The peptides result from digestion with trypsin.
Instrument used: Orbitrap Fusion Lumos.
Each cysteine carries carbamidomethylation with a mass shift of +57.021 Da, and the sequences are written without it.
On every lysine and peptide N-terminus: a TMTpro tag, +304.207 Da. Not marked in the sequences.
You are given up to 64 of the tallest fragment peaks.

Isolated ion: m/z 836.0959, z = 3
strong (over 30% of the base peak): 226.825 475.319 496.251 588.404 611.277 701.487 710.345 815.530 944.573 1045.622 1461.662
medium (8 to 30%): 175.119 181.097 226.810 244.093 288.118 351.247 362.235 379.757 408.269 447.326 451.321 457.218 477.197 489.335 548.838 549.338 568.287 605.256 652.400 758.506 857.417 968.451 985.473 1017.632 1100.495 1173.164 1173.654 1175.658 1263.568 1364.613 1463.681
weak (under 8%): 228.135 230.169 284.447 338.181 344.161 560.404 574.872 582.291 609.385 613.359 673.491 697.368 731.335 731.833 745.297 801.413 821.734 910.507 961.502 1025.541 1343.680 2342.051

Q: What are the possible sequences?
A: GILLGGETPTYDQFVN[+0.9840]GTYR 99%

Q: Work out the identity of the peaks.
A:
- y_1, 175.119
- internal LGG, 228.135
- internal DQ, 244.093
- internal GET, 288.118
- y_2, 338.181
- b_1, 362.235
- a_2, 447.326
- b_2, 475.319
- internal PTYD, 477.197
- y_4, 496.251
- a_3, 560.404
- b_3, 588.404
- internal PTYDQ, 605.256
- y_5, 611.277
- a_4, 673.491
- b_4, 701.487
- y_6, 710.345
- y_12(2+), 731.335
- y_12(2+) iso1, 731.833
- b_5, 758.506
- b_6, 815.530
- y_7, 857.417
- b_7, 944.573
- y_8-NH3, 968.451
- y_8, 985.473
- a_8, 1017.632
- b_8, 1045.622
- y_9, 1100.495
- y_10, 1263.568
- y_11, 1364.613
- y_12, 1461.662

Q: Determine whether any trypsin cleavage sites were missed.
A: No, none.